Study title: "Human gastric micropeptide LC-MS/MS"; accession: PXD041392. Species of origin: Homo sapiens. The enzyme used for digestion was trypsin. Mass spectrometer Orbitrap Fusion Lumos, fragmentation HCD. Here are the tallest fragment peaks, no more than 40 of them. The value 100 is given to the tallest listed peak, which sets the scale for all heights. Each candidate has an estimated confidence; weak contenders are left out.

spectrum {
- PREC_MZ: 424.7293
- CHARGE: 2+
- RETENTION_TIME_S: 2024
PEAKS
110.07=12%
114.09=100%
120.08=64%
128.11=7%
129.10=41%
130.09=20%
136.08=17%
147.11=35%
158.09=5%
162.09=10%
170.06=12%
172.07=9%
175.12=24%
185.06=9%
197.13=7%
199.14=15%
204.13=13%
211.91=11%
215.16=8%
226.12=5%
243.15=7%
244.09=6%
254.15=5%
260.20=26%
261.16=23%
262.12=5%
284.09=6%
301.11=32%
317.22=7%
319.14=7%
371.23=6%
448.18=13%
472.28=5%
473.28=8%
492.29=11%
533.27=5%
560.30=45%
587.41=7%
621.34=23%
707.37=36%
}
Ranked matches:
* [+42.0106]-VFGNEIK, probability 90%
Modified residues: acetylation on the N-terminus | Elemental formula: C39H61N9O12 | Precursor mass error: +0.1 ppm | Matched intensity: 66% | Cleavages seen: 4 of 6 | Source protein: Nucleolin (NCL, P19338) | Organism: Homo sapiens | Stretches of unproven order: G3-E5
Fragment matches: a(1) 114.09 | Imm-F 120.08 | y(1)-18 129.10 | y(1)-17 130.09 | y(1) 147.11 | internal GN 172.07 | internal NE 244.09 | y(2) 260.20 | a(2) 261.16 | internal GNE 301.11 | internal FGN 319.14 | y(3)-18 371.23 | internal FGNE 448.18 | y(5) 560.30 | y(6) 707.37